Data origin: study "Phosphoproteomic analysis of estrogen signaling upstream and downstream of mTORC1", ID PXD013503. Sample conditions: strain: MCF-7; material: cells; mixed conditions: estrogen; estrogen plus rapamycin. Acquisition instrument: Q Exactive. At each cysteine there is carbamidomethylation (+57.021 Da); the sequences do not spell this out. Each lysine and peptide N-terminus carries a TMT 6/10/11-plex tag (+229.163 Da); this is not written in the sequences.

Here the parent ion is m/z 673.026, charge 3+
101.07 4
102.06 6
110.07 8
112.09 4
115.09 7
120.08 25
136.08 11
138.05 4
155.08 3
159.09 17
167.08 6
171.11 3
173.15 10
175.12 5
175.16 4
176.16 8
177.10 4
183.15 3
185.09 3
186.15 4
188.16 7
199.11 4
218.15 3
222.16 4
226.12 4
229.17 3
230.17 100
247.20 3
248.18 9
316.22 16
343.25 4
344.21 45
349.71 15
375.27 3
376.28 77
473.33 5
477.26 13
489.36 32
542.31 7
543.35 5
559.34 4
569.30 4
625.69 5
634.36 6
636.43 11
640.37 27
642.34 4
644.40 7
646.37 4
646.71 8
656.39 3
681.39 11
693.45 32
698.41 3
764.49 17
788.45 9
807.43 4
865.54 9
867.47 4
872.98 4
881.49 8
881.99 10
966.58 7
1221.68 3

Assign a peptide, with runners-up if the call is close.
1. NPTRWS(+79.97)TTAGFLK 0.99

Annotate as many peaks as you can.
112.09 -> immonium R-NH3 | 120.08 -> immonium F | 159.09 -> immonium W | 171.11 -> internal PT-CO | 199.11 -> internal PT | 230.17 -> whole tag | 316.22 -> a1 | 344.21 -> b1 | 349.71 -> b4 2+ | 376.28 -> y1 | 477.26 -> b6-H3PO4 2+ | 489.36 -> y2 | 542.31 -> b3 | 636.43 -> y3 | 640.37 -> parent-H3PO4 3+ | 642.34 -> b10-H3PO4 2+ | 681.39 -> b4-NH3 | 693.45 -> y4 | 698.41 -> b4 | 764.49 -> y5 | 788.45 -> y12-H3PO4 2+ | 865.54 -> y6 | 867.47 -> b5-NH3 | 966.58 -> y7 | 1221.68 -> y9-H3PO4

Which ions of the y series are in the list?
y1, y2, y3, y4, y5, y6 and y7.

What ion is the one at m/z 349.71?
m/z 349.71, ion b4 2+, the first 4 residues (NPTR), charge 2+.

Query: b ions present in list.
b1, b3 and b4.

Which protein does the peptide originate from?
Partitioning defective 3 homolog (PARD3, Q8TEW0), residues 169 to 181.